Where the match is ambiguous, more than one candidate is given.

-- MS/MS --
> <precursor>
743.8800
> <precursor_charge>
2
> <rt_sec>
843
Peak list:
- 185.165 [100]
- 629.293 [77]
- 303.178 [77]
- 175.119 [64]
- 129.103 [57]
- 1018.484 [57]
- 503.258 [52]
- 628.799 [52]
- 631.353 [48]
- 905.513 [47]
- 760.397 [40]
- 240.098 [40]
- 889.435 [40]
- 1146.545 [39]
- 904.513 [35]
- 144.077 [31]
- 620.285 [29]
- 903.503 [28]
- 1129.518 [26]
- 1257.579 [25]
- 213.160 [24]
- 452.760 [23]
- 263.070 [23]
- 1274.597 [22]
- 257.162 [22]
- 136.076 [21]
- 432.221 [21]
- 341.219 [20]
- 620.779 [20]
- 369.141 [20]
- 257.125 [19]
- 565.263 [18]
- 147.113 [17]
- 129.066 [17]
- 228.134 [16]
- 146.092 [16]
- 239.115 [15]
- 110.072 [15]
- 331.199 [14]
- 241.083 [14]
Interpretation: LVQQEEEKAEQR (prob. 99%)
PTMs: none
Formula: C61H103N19O24
Precursor error: +2.1 ppm
Share of listed intensity explained: 62%
Bonds covered: 10 of 11
From protein: Spliceosome associated factor 3, U4/U6 recycling protein (SART3, Q15020)
Position in protein: 590-601
Taxon: Homo sapiens
Neutral mass: 1485.745 Da
Marked peaks:
- 175.119: y1
- 185.165: a2
- 213.160: b2
- 228.134: internal VQ
- 257.125: internal QQ
- 303.178: y2
- 341.219: b3
- 432.221: y3
- 503.258: y4
- 565.263: y9-NH3++
- 628.799: y10-H2O++
- 629.293: y10-NH3++
- 631.353: y5
- 760.397: y6
- 889.435: y7
- 1018.484: y8
- 1129.518: y9-NH3
- 1146.545: y9
- 1257.579: y10-NH3
- 1274.597: y10

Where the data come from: The biological source of the sample is Homo sapiens. Sample details: material: lymph node metastasis tissue; clinical group: metastatic melanoma; extract: tryptic peptides, SCX fractionated; method: nano-LC C18, Q Exactive top10 DDA; fraction: SCX fraction 100 mM KCl. Fragmented using HCD.